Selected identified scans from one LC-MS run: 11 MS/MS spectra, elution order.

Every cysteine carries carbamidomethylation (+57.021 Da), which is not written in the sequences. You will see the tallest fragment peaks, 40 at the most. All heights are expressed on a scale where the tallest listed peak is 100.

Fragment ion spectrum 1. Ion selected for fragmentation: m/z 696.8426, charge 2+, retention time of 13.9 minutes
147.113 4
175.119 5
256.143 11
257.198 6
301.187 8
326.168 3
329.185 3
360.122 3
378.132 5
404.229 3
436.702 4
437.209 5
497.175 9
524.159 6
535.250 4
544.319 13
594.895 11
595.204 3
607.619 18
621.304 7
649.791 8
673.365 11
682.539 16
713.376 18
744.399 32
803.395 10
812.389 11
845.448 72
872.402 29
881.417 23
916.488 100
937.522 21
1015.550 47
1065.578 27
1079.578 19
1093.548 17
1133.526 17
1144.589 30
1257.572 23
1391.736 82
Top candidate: M(+15.99)TEVATAEGVNVR
Chance of being right: 0.99
PTMs: oxidation on M1
Bonds covered: 8 of 12
Source protein: Adenosine kinase (CHLRE_03g204601v5, A0A2K3DZ72)
Location: 13-25
Observed mass: 1391.671 Da
Peak annotations:
147.113 4 ?
175.119 5 y1
256.143 11 ?
257.198 6 ?
301.187 8 ?
326.168 3 ?
329.185 3 ?
360.122 3 b3-H2O
378.132 5 b3
404.229 3 ?
436.702 4 ?
437.209 5 ?
497.175 9 ?
524.159 6 ?
535.250 4 ?
544.319 13 y5
594.895 11 ?
595.204 3 ?
607.619 18 ?
621.304 7 ?
649.791 8 ?
673.365 11 y6
682.539 16 ?
713.376 18 ?
744.399 32 y7
803.395 10 ?
812.389 11 ?
845.448 72 y8
872.402 29 ?
881.417 23 ?
916.488 100 y9
937.522 21 ?
1015.550 47 y10
1065.578 27 ?
1079.578 19 ?
1093.548 17 ?
1133.526 17 ?
1144.589 30 y11
1257.572 23 ?
1391.736 82 ?

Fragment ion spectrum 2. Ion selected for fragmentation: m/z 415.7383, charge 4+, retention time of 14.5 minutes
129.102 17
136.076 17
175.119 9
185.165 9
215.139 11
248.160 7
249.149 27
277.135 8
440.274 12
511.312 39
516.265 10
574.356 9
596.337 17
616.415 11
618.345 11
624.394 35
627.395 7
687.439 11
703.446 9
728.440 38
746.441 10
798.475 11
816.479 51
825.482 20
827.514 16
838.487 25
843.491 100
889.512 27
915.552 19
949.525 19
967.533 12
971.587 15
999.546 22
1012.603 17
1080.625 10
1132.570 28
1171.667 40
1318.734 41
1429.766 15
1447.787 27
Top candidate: VIEFAEKPKGEALTK
Chance of being right: 0.99
PTMs: none
Bonds covered: 8 of 14
Source protein: Glucose-1-phosphate adenylyltransferase (STA6, Q9LLL6)
Location: 256-270
Observed mass: 1658.924 Da
Peak annotations:
129.102 17 y1-H2O
136.076 17 ?
175.119 9 ?
185.165 9 a2
215.139 11 ?
248.160 7 y2
249.149 27 ?
277.135 8 ?
440.274 12 ?
511.312 39 ?
516.265 10 ?
574.356 9 ?
596.337 17 int PKGEAL
616.415 11 ?
618.345 11 y6
624.394 35 ?
627.395 7 ?
687.439 11 ?
703.446 9 ?
728.440 38 ?
746.441 10 y7
798.475 11 ?
816.479 51 ?
825.482 20 y8-H2O
827.514 16 ?
838.487 25 ?
843.491 100 y8
889.512 27 ?
915.552 19 ?
949.525 19 ?
967.533 12 ?
971.587 15 y9
999.546 22 ?
1012.603 17 ?
1080.625 10 ?
1132.570 28 ?
1171.667 40 y11
1318.734 41 y12
1429.766 15 y13-H2O
1447.787 27 y13

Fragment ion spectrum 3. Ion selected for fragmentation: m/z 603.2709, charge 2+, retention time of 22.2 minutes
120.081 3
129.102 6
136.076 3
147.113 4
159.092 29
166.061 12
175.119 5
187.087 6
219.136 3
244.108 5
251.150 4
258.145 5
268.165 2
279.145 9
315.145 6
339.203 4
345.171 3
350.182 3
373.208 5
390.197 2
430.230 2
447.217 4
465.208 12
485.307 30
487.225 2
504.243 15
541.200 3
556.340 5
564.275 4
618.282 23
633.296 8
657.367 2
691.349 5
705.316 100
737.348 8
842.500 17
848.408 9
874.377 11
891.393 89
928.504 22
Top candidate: AGWWSNGGNEK
Chance of being right: 0.99
PTMs: none
Bonds covered: 7 of 10
Source protein: Chlorophyll a-b binding protein, chloroplastic (Lhcb3, Q9ZSJ4)
Location: 38-48
Observed mass: 1204.527 Da
Peak annotations:
120.081 3 ?
129.102 6 y1-H2O
136.076 3 ?
147.113 4 y1
159.092 29 imm(W)
166.061 12 ?
175.119 5 ?
187.087 6 ?
219.136 3 ?
244.108 5 y5-NH3 2+
251.150 4 ?
258.145 5 y2-H2O
268.165 2 ?
279.145 9 ?
315.145 6 b3
339.203 4 ?
345.171 3 ?
350.182 3 ?
373.208 5 ?
390.197 2 y3
430.230 2 ?
447.217 4 y4
465.208 12 ?
485.307 30 ?
487.225 2 ?
504.243 15 y5
541.200 3 ?
556.340 5 ?
564.275 4 ?
618.282 23 y6
633.296 8 ?
657.367 2 ?
691.349 5 ?
705.316 100 y7
737.348 8 ?
842.500 17 ?
848.408 9 ?
874.377 11 y8-NH3
891.393 89 y8
928.504 22 ?

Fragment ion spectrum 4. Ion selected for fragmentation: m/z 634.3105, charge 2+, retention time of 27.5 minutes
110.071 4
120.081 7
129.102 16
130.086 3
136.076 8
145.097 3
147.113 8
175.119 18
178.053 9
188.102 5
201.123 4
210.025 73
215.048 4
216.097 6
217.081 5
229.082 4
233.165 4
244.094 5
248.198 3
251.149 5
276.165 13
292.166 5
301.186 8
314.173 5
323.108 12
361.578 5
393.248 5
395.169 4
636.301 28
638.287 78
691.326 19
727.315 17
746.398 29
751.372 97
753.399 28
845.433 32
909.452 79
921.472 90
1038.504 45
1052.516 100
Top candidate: NTMGLIGGEGYR
Chance of being right: 0.90
PTMs: none
Bonds covered: 5 of 11
Source protein: Uncharacterized protein (CHLRE_03g195200v5, A8IWN6)
Location: 102-113
Observed mass: 1266.606 Da
Peak annotations:
110.071 4 ?
120.081 7 ?
129.102 16 ?
130.086 3 ?
136.076 8 imm(Y)
145.097 3 ?
147.113 8 ?
175.119 18 y1
178.053 9 ?
188.102 5 a2
201.123 4 ?
210.025 73 ?
215.048 4 ?
216.097 6 b2
217.081 5 ?
229.082 4 ?
233.165 4 ?
244.094 5 int GGE
248.198 3 ?
251.149 5 ?
276.165 13 ?
292.166 5 ?
301.186 8 ?
314.173 5 ?
323.108 12 ?
361.578 5 ?
393.248 5 ?
395.169 4 ?
636.301 28 ?
638.287 78 y6
691.326 19 ?
727.315 17 ?
746.398 29 ?
751.372 97 y7
753.399 28 ?
845.433 32 ?
909.452 79 ?
921.472 90 y9
1038.504 45 ?
1052.516 100 y10

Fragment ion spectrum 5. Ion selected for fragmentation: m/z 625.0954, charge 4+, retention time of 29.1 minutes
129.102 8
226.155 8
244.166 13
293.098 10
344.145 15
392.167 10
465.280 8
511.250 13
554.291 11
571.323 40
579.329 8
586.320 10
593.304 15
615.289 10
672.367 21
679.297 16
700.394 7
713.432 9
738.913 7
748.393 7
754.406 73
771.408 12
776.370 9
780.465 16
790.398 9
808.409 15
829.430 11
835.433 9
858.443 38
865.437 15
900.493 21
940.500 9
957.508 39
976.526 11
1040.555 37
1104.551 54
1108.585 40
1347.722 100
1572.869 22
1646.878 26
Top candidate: AAIVDEVLNPKPAAPEKPAAAAEPK
Chance of being right: 0.90
PTMs: none
Bonds covered: 7 of 24
Source protein: NAD(P)-binding domain-containing protein (CHLRE_06g269050v5, A0A2K3DN68)
Location: 454-478
Observed mass: 2496.352 Da
Peak annotations:
129.102 8 y1-H2O
226.155 8 y2-H2O
244.166 13 y2
293.098 10 ?
344.145 15 int VDE
392.167 10 ?
465.280 8 int PKPAA
511.250 13 int PAAAAE
554.291 11 ?
571.323 40 ?
579.329 8 ?
586.320 10 y6
593.304 15 ?
615.289 10 ?
672.367 21 ?
679.297 16 ?
700.394 7 ?
713.432 9 ?
738.913 7 ?
748.393 7 ?
754.406 73 y8
771.408 12 ?
776.370 9 ?
780.465 16 ?
790.398 9 ?
808.409 15 ?
829.430 11 ?
835.433 9 y17-NH3 2+
858.443 38 ?
865.437 15 ?
900.493 21 y18 2+
940.500 9 ?
957.508 39 ?
976.526 11 ?
1040.555 37 ?
1104.551 54 ?
1108.585 40 y11
1347.722 100 y14
1572.869 22 y16
1646.878 26 ?

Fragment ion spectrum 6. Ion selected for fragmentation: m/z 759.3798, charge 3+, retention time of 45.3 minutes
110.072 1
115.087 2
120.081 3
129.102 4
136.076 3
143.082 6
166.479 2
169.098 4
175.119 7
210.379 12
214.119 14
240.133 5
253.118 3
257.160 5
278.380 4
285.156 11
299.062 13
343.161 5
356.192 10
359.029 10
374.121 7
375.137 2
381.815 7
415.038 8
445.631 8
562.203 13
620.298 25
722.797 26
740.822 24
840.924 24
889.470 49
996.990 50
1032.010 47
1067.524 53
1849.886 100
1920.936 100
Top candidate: AAAAAAAVDRAEGFDGLVSTAGER
Chance of being right: 0.90
PTMs: none
Bonds covered: 8 of 23
Source protein: Uncharacterized protein (CHLRE_04g221550v5, A0A2K3DUD0)
Location: 549-572
Observed mass: 2275.118 Da
Peak annotations:
110.072 1 ?
115.087 2 a2
120.081 3 imm(F)
129.102 4 ?
136.076 3 ?
143.082 6 b2
166.479 2 ?
169.098 4 ?
175.119 7 y1
210.379 12 ?
214.119 14 b3
240.133 5 ?
253.118 3 ?
257.160 5 a4
278.380 4 ?
285.156 11 b4
299.062 13 ?
343.161 5 ?
356.192 10 b5
359.029 10 ?
374.121 7 ?
375.137 2 ?
381.815 7 ?
415.038 8 ?
445.631 8 ?
562.203 13 ?
620.298 25 y6
722.797 26 ?
740.822 24 ?
840.924 24 ?
889.470 49 y9
996.990 50 ?
1032.010 47 y21 2+
1067.524 53 y22 2+
1849.886 100 y18
1920.936 100 y19

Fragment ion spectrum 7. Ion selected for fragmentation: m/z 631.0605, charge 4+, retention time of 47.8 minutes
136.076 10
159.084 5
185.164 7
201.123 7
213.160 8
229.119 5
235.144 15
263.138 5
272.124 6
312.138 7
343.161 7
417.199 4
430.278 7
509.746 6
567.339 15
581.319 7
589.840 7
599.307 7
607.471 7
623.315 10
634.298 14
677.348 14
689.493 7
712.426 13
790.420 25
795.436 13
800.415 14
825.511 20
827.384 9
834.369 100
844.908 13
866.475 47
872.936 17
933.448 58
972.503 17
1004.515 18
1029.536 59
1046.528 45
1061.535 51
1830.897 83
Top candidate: YVEADLSGGDLEDKYAEVHAAIR
Chance of being right: 0.90
PTMs: none
Bonds covered: 8 of 22
Source protein: Large ribosomal subunit protein uL18 C-terminal eukaryotes domain-containing protein (CHLRE_14g621450v5, A8HP55)
Location: 226-248
Observed mass: 2520.213 Da
Peak annotations:
136.076 10 imm(Y)
159.084 5 ?
185.164 7 ?
201.123 7 ?
213.160 8 ?
229.119 5 ?
235.144 15 a2
263.138 5 b2
272.124 6 ?
312.138 7 ?
343.161 7 int GGDL
417.199 4 ?
430.278 7 y4
509.746 6 ?
567.339 15 y5
581.319 7 ?
589.840 7 ?
599.307 7 ?
607.471 7 ?
623.315 10 ?
634.298 14 ?
677.348 14 ?
689.493 7 ?
712.426 13 ?
790.420 25 ?
795.436 13 y7
800.415 14 ?
825.511 20 ?
827.384 9 ?
834.369 100 ?
844.908 13 ?
866.475 47 y8
872.936 17 ?
933.448 58 ?
972.503 17 y18 2+
1004.515 18 ?
1029.536 59 y9
1046.528 45 ?
1061.535 51 ?
1830.897 83 y17

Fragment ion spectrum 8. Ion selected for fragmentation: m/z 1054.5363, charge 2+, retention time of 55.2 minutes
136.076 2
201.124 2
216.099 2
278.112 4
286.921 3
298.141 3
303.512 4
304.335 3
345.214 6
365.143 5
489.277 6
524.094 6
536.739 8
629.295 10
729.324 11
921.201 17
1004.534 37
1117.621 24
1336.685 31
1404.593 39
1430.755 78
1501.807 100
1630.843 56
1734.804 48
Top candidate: YNSLEAGQQLTDVTVSVAGR
Chance of being right: 0.90
PTMs: none
Bonds covered: 8 of 19
Source protein: Lysine--tRNA ligase (CHLRE_03g160500v5, A8J7C8)
Location: 119-138
Observed mass: 2107.058 Da
Peak annotations:
136.076 2 imm(Y)
201.124 2 int SL
216.099 2 ?
278.112 4 b2
286.921 3 ?
298.141 3 ?
303.512 4 ?
304.335 3 ?
345.214 6 ?
365.143 5 b3
489.277 6 y5
524.094 6 ?
536.739 8 ?
629.295 10 ?
729.324 11 ?
921.201 17 ?
1004.534 37 y10
1117.621 24 y11
1336.685 31 ?
1404.593 39 ?
1430.755 78 y14
1501.807 100 y15
1630.843 56 y16
1734.804 48 ?

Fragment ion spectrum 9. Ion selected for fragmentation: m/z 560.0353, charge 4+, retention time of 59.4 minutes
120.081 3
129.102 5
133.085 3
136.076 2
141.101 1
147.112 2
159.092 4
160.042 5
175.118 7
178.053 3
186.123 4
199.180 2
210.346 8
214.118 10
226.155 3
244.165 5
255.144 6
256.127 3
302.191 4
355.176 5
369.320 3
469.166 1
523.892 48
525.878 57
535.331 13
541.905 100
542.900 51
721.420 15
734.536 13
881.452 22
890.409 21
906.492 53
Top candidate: VNVPDDRFNWLCSVYKPK
Chance of being right: 0.90
PTMs: only the fixed ones
Bonds covered: 5 of 17
Source protein: Obg-like ATPase 1 (CHLRE_02g104900v5, A8I495)
Location: 63-80
Observed mass: 2236.112 Da
Peak annotations:
120.081 3 imm(F)
129.102 5 y1-H2O
133.085 3 ?
136.076 2 imm(Y)
141.101 1 ?
147.112 2 y1
159.092 4 imm(W)
160.042 5 ?
175.118 7 ?
178.053 3 ?
186.123 4 a2
199.180 2 ?
210.346 8 ?
214.118 10 b2
226.155 3 y2-H2O
244.165 5 y2
255.144 6 ?
256.127 3 ?
302.191 4 ?
355.176 5 ?
369.320 3 ?
469.166 1 ?
523.892 48 ?
525.878 57 ?
535.331 13 ?
541.905 100 ?
542.900 51 ?
721.420 15 y6
734.536 13 ?
881.452 22 y7
890.409 21 ?
906.492 53 ?

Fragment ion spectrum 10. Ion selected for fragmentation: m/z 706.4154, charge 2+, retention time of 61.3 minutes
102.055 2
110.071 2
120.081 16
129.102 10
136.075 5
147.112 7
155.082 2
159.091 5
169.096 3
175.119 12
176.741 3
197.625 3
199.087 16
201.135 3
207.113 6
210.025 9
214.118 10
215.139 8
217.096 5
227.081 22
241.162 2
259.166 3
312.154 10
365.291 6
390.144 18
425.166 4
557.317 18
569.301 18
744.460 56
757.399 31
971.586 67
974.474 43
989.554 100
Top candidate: AAALNQVVSGVLAAK
Chance of being right: 0.90
PTMs: none
Bonds covered: 5 of 14
Source protein: Uncharacterized protein (CHLRE_06g300650v5, A0A2K3DQY4)
Location: 759-773
Observed mass: 1410.816 Da
Peak annotations:
102.055 2 ?
110.071 2 ?
120.081 16 ?
129.102 10 y1-H2O
136.075 5 ?
147.112 7 y1
155.082 2 ?
159.091 5 ?
169.096 3 ?
175.119 12 ?
176.741 3 ?
197.625 3 ?
199.087 16 ?
201.135 3 ?
207.113 6 ?
210.025 9 ?
214.118 10 b3
215.139 8 ?
217.096 5 ?
227.081 22 ?
241.162 2 ?
259.166 3 ?
312.154 10 ?
365.291 6 ?
390.144 18 ?
425.166 4 ?
557.317 18 ?
569.301 18 b6
744.460 56 y8
757.399 31 ?
971.586 67 y10
974.474 43 ?
989.554 100 ?

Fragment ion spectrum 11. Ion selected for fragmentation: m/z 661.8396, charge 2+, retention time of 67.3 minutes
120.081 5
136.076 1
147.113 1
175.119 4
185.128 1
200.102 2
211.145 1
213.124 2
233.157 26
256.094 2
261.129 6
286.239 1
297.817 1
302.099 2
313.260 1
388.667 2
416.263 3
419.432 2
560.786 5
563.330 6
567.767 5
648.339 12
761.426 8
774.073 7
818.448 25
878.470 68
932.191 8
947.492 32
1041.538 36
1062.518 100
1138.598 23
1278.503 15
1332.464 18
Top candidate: FIDEGLWSLSR
Chance of being right: 0.99
PTMs: none
Bonds covered: 6 of 10
Source protein: Uncharacterized protein (CHLRE_09g401701v5, A0A2K3DF22)
Location: 265-275
Observed mass: 1321.665 Da
Peak annotations:
120.081 5 imm(F)
136.076 1 ?
147.113 1 ?
175.119 4 y1
185.128 1 ?
200.102 2 ?
211.145 1 ?
213.124 2 ?
233.157 26 ?
256.094 2 ?
261.129 6 ?
286.239 1 ?
297.817 1 ?
302.099 2 int DEG
313.260 1 ?
388.667 2 ?
416.263 3 ?
419.432 2 ?
560.786 5 ?
563.330 6 ?
567.767 5 ?
648.339 12 y5
761.426 8 y6
774.073 7 ?
818.448 25 y7
878.470 68 ?
932.191 8 ?
947.492 32 y8
1041.538 36 ?
1062.518 100 y9
1138.598 23 ?
1278.503 15 ?
1332.464 18 ?
Looks chimeric with: LAPYSEVFGLAR, charge 2, m/z 661.86; its peaks: b2 185.128, y4 416.263, y5 563.330, y8 878.470, y9 1041.538

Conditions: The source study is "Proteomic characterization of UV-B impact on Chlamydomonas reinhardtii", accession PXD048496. The sample under study is from Chlamydomonas reinhardtii. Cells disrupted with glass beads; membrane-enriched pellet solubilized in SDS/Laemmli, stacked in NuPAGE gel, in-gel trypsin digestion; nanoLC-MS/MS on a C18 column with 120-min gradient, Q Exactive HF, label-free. Sample conditions: material: cells, membrane-enriched pellet; treatment: UV-B; time: 16 h; medium: High Salt Medium. For digestion, trypsin was used. Mass spectrometer used: Q Exactive HF.